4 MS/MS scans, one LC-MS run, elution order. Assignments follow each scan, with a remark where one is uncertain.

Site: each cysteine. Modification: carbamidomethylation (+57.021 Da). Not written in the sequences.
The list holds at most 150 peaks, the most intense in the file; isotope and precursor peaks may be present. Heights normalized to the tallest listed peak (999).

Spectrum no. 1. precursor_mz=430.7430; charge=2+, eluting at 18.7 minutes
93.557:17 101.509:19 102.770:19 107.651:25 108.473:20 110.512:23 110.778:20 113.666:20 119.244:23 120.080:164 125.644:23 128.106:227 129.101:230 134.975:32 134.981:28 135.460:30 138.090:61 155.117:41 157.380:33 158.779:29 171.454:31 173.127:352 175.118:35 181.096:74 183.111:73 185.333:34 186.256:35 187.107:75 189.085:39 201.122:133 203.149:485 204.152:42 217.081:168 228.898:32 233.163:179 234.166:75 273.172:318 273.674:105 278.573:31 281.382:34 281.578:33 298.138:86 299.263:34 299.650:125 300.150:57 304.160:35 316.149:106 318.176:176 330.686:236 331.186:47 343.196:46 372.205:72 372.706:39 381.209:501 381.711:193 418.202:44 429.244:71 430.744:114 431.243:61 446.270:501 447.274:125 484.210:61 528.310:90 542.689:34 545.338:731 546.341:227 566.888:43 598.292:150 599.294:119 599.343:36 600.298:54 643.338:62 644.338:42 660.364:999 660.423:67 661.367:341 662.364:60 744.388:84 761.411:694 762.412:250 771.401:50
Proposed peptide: VTDVKDR[+28.0313] (confidence 0.90)
Elemental formula: C36H65N11O13; Calculated monoisotopic mass: 859.4763 Da; Backbone bonds with an ion: 6 of 6; Residues the ladder does not order: none
Peak identities: 173.127 (a2); 183.111 (b2-H2O); 189.085 (int TD-CO); 201.122 (b2); 203.149 (y1); 204.152 (y1 iso1); 217.081 (int TD); 273.172 (y4^2); 273.674 (y4^2 iso1); 298.138 (b3-H2O); 316.149 (b3); 318.176 (y2); 330.686 (y5^2); 331.186 (y5^2 iso1); 343.196 (int DVK); 372.205 (y6-H2O^2); 372.706 (y6-H2O^2 iso1); 381.209 (y6^2); 381.711 (y6^2 iso1); 430.744 (prec^2); 431.243 (prec^2 iso1); 446.270 (y3); 447.274 (y3 iso1); 528.310 (y4-NH3); 545.338 (y4); 546.341 (y4 iso1); 643.338 (y5-NH3); 644.338 (y5-NH3 iso1); 660.364 (y5); 661.367 (y5 iso1); 662.364 (y5 iso2); 744.388 (y6-NH3); 761.411 (y6); 762.412 (y6 iso1)

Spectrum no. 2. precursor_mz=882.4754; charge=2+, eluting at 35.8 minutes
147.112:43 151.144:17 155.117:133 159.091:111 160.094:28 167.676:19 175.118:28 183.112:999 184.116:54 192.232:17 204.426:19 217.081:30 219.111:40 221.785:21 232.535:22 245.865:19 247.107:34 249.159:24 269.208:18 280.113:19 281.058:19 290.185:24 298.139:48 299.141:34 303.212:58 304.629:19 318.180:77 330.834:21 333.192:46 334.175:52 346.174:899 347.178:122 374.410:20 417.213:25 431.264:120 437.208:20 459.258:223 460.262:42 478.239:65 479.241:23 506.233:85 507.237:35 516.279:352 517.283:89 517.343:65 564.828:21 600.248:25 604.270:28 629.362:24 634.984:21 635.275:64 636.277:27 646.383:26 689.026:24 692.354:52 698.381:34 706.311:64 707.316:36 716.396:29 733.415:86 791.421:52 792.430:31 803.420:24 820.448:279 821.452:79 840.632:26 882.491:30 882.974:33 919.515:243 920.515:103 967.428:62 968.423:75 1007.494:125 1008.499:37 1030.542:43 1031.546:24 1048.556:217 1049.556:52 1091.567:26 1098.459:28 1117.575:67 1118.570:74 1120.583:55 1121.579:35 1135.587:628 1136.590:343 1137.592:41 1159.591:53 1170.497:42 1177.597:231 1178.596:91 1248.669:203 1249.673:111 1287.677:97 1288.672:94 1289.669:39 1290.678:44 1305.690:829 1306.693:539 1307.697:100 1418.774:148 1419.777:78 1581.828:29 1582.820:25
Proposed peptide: [+26.0157]-VGYIGLSEVSSETIRK (confidence 0.90)
Calculated monoisotopic mass: 1762.9465 Da; Backbone bonds with an ion: 13 of 15; Residues the ladder does not order: V1-G2, T13-I14
Peak identities: 147.112 (y1); 155.117 (a2); 183.112 (b2); 184.116 (b2 iso1); 217.081 (int SE); 303.212 (y2); 318.180 (a3); 334.175 (int GYI); 346.174 (b3); 347.178 (b3 iso1); 431.264 (a4); 459.258 (b4); 460.262 (b4 iso1); 516.279 (b5); 517.283 (b5 iso1); 517.343 (y4); 629.362 (b6); 646.383 (y5); 698.381 (b7-H2O); 716.396 (b7); 733.415 (y6); 791.421 (y14^2); 803.420 (y7-NH3); 820.448 (y7); 821.452 (y7 iso1); 919.515 (y8); 920.515 (y8 iso1); 1030.542 (y9-H2O); 1031.546 (y9-H2O iso1); 1048.556 (y9); 1049.556 (y9 iso1); 1117.575 (y10-H2O); 1118.570 (b11); 1135.587 (y10); 1136.590 (y10 iso1); 1137.592 (y10 iso2); 1248.669 (y11); 1249.673 (y11 iso1); 1287.677 (y12-H2O); 1288.672 (y12-H2O iso1); 1289.669 (y12-H2O iso2); 1290.678 (y12-H2O iso3); 1305.690 (y12); 1306.693 (y12 iso1); 1307.697 (y12 iso2); 1418.774 (y13); 1419.777 (y13 iso1); 1581.828 (y14); 1582.820 (y14 iso1)

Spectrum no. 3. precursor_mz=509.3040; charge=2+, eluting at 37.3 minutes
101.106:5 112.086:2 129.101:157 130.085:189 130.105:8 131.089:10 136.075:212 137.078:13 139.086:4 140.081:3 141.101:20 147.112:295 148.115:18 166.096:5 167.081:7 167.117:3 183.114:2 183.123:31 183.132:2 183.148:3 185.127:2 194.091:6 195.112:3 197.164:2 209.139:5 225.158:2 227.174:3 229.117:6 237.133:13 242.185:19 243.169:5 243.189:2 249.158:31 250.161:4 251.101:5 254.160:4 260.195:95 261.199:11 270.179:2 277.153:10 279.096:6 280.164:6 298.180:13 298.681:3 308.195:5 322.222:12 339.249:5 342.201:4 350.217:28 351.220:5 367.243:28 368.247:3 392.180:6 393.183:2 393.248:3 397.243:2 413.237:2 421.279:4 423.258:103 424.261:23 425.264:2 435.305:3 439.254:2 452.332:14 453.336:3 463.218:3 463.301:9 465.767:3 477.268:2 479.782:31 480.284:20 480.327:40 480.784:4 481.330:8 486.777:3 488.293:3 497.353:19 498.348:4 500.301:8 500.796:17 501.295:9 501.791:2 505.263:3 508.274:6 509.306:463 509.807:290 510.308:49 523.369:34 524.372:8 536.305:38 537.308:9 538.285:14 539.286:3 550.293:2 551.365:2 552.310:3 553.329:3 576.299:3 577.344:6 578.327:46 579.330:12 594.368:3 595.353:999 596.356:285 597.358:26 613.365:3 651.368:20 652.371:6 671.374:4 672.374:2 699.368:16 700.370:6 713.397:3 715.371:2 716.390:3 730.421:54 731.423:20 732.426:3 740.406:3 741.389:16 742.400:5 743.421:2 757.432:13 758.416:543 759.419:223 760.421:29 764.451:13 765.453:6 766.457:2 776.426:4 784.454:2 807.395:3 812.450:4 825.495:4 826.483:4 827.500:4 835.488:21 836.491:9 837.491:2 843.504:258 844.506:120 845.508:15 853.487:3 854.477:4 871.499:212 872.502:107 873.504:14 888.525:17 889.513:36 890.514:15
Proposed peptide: [+26.0157]-RALLDYLK (confidence 0.90)
Calculated monoisotopic mass: 1016.6019 Da; Backbone bonds with an ion: 7 of 7; Residues the ladder does not order: none
Peak identities: 101.106 (imm K); 112.086 (imm R-NH3); 129.101 (y1-H2O); 130.085 (y1-NH3); 130.105 (y1-H2O iso1); 131.089 (y1-NH3 iso1); 136.075 (imm Y); 137.078 (imm Y iso1); 147.112 (y1); 148.115 (y1 iso1); 183.123 (b1); 185.127 (int AL); 227.174 (int LL); 229.117 (int LD); 237.133 (b2-NH3); 242.185 (y2-H2O); 243.169 (y2-NH3); 243.189 (y2-H2O iso1); 249.158 (int YL-CO); 250.161 (int YL-CO iso1); 251.101 (int DY-CO); 254.160 (b2); 260.195 (y2); 261.199 (y2 iso1); 277.153 (int YL); 279.096 (int DY); 298.180 (b5^2); 298.681 (b5^2 iso1); 339.249 (a3); 342.201 (int LLD); 350.217 (b3-NH3); 351.220 (b3-NH3 iso1); 367.243 (b3); 368.247 (b3 iso1); 392.180 (int LDY); 393.183 (int LDY iso1); 413.237 (int ALLD); 423.258 (y3); 424.261 (y3 iso1); 425.264 (y3 iso2); 452.332 (a4); 453.336 (a4 iso1); 463.301 (b4-NH3); 480.327 (b4); 481.330 (b4 iso1); 500.301 (prec-H2O^2); 500.796 (prec-NH3^2); 501.295 (prec-NH3^2 iso1); 505.263 (int LLDY); 509.306 (prec^2); 509.807 (prec^2 iso1); 510.308 (prec^2 iso2); 538.285 (y4); 539.286 (y4 iso1); 577.344 (b5-H2O); 578.327 (b5-NH3); 579.330 (b5-NH3 iso1); 595.353 (b5); 596.356 (b5 iso1); 597.358 (b5 iso2); 651.368 (y5); 652.371 (y5 iso1); 730.421 (a6); 731.423 (a6 iso1); 732.426 (a6 iso2); 740.406 (b6-H2O); 741.389 (b6-NH3); 758.416 (b6); 759.419 (b6 iso1); 760.421 (b6 iso2); 764.451 (y6); 765.453 (y6 iso1); 766.457 (y6 iso2); 835.488 (y7); 836.491 (y7 iso1); 837.491 (y7 iso2); 843.504 (a7); 844.506 (a7 iso1); 845.508 (a7 iso2); 853.487 (b7-H2O); 854.477 (b7-NH3); 871.499 (b7); 872.502 (b7 iso1); 873.504 (b7 iso2)

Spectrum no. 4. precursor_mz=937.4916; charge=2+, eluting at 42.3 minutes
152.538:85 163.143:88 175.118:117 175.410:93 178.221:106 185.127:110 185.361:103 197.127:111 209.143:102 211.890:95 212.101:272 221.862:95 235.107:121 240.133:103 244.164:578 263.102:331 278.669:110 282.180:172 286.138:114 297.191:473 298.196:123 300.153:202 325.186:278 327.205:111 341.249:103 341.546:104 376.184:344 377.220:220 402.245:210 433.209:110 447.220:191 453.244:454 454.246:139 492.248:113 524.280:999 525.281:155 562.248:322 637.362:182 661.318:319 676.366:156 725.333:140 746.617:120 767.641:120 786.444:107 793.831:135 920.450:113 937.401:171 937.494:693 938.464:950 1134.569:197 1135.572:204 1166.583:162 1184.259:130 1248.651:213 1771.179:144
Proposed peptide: [+26.0157]-AGGIQAIAGMTFGTQSIPK (confidence 0.40)
Peak identities: 212.101 (b3); 244.164 (y2); 297.191 (a4); 298.196 (a4 iso1); 325.186 (b4); 453.244 (b5); 454.246 (b5 iso1); 524.280 (b6); 525.281 (b6 iso1); 637.362 (b7); 937.494 (prec^2); 1166.583 (y11)

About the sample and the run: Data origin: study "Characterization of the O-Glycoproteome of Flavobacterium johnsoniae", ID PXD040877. Material from Flavobacterium johnsoniae UW101 was analysed. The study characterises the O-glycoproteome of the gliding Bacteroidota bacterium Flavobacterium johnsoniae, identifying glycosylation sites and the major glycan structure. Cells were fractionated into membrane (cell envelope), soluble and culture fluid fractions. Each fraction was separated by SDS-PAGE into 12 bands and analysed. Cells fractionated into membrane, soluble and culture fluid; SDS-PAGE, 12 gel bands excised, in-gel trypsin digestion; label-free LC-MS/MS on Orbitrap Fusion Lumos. The sample: strain: UW101; material: soluble fraction; extract: SDS-PAGE gel bands, trypsin digest. Digestion protease: trypsin. Instrument used: Orbitrap Fusion Lumos.